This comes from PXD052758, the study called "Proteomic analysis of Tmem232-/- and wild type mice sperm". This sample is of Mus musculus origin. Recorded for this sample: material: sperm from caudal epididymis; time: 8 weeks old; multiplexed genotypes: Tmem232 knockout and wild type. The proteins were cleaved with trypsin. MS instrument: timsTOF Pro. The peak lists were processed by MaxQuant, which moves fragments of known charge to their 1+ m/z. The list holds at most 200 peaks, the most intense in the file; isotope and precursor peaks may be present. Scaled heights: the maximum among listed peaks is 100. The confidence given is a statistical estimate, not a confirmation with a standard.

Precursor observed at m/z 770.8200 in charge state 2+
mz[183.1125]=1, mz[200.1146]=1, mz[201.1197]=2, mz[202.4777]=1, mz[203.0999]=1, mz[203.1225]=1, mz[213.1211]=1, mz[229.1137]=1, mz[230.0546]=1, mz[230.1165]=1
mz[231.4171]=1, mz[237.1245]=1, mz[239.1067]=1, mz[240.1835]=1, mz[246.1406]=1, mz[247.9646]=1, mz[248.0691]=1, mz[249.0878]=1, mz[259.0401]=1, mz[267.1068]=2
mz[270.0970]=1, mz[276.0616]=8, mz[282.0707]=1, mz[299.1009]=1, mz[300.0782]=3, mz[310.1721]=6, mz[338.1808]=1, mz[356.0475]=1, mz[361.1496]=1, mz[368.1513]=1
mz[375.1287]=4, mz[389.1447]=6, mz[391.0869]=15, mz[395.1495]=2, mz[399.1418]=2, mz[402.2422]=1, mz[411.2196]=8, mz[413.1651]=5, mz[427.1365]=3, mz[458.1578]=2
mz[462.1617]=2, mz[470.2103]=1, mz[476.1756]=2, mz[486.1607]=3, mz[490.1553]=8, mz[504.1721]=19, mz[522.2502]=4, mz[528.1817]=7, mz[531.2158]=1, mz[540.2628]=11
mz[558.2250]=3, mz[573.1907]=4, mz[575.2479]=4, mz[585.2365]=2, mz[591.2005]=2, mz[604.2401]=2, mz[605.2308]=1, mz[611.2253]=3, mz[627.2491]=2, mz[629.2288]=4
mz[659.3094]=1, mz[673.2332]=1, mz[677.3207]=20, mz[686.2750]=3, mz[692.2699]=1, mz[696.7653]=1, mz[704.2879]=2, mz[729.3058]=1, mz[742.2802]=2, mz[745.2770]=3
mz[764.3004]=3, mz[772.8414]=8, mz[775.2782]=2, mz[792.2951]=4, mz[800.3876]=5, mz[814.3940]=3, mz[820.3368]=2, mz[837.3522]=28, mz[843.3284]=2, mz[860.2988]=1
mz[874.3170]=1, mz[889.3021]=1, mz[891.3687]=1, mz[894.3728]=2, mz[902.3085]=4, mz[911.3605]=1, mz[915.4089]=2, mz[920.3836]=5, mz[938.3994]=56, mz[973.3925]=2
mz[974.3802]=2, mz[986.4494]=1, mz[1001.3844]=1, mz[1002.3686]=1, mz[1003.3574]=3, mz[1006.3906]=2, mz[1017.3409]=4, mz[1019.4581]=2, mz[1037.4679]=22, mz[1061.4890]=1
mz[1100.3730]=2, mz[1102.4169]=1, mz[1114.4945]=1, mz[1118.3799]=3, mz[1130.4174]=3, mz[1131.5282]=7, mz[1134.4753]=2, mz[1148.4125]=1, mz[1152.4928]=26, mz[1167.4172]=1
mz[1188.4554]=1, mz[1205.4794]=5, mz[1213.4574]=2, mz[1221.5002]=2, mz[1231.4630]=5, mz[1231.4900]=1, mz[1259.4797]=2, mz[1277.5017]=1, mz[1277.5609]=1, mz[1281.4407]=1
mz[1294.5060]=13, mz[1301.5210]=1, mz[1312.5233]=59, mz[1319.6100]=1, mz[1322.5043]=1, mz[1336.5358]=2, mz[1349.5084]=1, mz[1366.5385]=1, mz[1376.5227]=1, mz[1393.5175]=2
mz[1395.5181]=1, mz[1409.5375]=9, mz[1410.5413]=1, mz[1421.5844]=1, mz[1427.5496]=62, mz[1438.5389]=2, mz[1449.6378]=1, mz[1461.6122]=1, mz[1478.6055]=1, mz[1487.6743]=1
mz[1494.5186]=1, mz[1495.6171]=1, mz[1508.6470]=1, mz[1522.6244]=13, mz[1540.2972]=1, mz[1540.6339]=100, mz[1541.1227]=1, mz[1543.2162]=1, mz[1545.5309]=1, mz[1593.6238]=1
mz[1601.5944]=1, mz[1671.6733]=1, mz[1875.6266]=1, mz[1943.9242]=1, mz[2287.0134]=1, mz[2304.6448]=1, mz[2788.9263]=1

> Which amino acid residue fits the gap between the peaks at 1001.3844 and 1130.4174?
Measured gap 129.0330 versus residue mass 129.0426: a match to glutamate (E).

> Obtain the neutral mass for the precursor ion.
M = (m/z − 1.00728) × 2 = 1539.625 Da.

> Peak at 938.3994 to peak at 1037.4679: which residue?
The separation is 99.0685, consistent with valine (V) at residue mass 99.0684.

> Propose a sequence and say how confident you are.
{"IDC[Carbamidomethyl]DVTC[Carbamidomethyl]HETYK": "firm"}

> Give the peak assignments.
201.1197 a2, 229.1137 b2, 230.1165 b2 M+1, 248.0691 int DC[Carbamidomethyl]-CO, 267.1068 int HE, 276.0616 int DC[Carbamidomethyl], 310.1721 y2, 361.1496 a3, 368.1513 int HET, 375.1287 int C[Carbamidomethyl]DV, 389.1447 b3, 391.0869 int DC[Carbamidomethyl]D, 399.1418 int TC[Carbamidomethyl]H, 411.2196 y3, 427.1365 int C[Carbamidomethyl]HE, 476.1756 a4, 486.1607 b4-H2O, 490.1553 int DC[Carbamidomethyl]DV, 504.1721 b4, 522.2502 y4-H2O, 528.1817 int TC[Carbamidomethyl]HE, 531.2158 int HETY, 540.2628 y4, 585.2365 b5-H2O, 659.3094 y5-H2O, 677.3207 y5, 686.2750 b6-H2O, 704.2879 b6, 837.3522 y6, 920.3836 y7-H2O, 938.3994 y7, 1001.3844 b8, 1019.4581 y8-H2O, 1037.4679 y8, 1102.4169 a9, 1130.4174 b9, 1134.4753 y9-H2O, 1152.4928 y9, 1213.4574 b10-H2O, 1231.4630 b10, 1294.5060 y10-H2O, 1312.5233 y10, 1376.5227 b11-H2O, 1409.5375 y11-H2O, 1410.5413 y11-H2O M+1, 1427.5496 y11, 1540.6339 precursor

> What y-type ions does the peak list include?
y2, y3, y4, y5, y6, y7, y8, y9, y10 and y11.

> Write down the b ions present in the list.
b2, b3, b4, b6, b8, b9 and b10.

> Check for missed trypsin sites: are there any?
It has none.

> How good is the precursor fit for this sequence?
Theoretical m/z = 770.8240, thus error = -5.1 ppm.